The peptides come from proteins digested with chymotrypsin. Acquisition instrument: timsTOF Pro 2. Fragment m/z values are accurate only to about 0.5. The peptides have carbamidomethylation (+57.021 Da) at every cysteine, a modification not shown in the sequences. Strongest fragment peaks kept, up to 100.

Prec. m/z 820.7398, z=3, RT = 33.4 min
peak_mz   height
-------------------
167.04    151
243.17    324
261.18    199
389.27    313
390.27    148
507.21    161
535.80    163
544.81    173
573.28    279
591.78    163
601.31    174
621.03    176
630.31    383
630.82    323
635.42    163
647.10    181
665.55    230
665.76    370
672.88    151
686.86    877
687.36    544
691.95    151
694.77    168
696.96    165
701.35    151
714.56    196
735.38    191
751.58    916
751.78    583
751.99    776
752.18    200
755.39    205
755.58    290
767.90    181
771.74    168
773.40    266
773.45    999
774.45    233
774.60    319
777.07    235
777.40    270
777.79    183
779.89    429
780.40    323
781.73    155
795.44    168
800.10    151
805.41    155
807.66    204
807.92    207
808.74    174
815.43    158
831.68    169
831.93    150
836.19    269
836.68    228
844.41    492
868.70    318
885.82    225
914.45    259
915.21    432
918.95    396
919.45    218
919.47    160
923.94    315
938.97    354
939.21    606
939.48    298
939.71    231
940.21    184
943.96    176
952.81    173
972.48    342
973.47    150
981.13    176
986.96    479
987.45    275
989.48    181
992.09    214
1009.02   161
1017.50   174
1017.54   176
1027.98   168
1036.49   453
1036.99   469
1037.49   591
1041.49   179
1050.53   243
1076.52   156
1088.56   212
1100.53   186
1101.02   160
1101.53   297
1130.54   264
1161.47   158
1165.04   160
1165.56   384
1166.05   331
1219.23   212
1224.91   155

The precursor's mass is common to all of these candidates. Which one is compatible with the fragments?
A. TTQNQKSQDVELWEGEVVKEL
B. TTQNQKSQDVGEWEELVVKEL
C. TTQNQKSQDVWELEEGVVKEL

The peptide is TTQNQKSQDVELWEGEVVKEL (A). For the b and y ions, the match counts are 19 for A, 12 for B and 14 for C.

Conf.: secure
Fragment annotation: 773.45 (y7); 686.86 (b12 2+); 844.41 (b14 2+); 986.96 (b17 2+); 1036.99 (b18 2+); 779.89 (b13 2+); 1165.56 (b20 2+); 630.31 (b11 2+ or y16 3+); 665.76 (y11 2+); 389.27 (y3); 573.28 (b5); 1130.54 (b10); 774.45 (y7 isotope); 1088.56 (y9); 755.39 (y7-H2O); 261.18 (y2); 1100.53 (b19 2+); 601.31 (y10 2+); 701.35 (b6)